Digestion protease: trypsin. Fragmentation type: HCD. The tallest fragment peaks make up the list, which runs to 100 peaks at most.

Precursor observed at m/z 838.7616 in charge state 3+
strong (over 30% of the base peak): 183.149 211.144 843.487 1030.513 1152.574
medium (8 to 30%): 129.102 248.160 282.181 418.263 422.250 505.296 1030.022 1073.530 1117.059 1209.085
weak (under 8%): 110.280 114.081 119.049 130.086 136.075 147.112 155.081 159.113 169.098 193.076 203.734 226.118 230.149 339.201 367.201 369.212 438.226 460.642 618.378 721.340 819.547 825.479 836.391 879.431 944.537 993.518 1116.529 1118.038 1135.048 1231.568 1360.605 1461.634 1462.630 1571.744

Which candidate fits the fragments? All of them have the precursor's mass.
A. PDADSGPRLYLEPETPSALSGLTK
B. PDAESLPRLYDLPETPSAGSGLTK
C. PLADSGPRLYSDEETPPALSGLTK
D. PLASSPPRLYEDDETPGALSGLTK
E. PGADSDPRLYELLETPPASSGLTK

Choose D, PLASSPPRLYEDDETPGALSGLTK. Looking at matched b and y ions, we get 5 for A, 4 for B, 9 for C, 17 for D and 6 for E.

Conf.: secure, 99%
Fragment matches:
| m/z | ion |
|---|---|
| 129.102 | y_1-H2O |
| 130.086 | y_1-NH3 |
| 136.075 | immonium Y |
| 147.112 | y_1 |
| 155.081 | internal-PG |
| 183.149 | a_2 |
| 211.144 | b_2 |
| 226.118 | internal-PGA |
| 230.149 | y_2-H2O |
| 248.160 | y_2 |
| 282.181 | b_3 |
| 339.201 | internal-PGAL |
| 369.212 | b_4 |
| 418.263 | y_4 |
| 422.250 | y_9++ |
| 438.226 | b_5-H2O |
| 505.296 | y_5 |
| 618.378 | y_6 |
| 721.340 | b_13++ |
| 825.479 | y_9-H2O |
| 836.391 | b_15++ |
| 843.487 | y_9 |
| 944.537 | y_10 |
| 1030.022 | y_19++ |
| 1073.530 | y_20++ |
| 1117.059 | y_21++ |
| 1152.574 | y_22++ |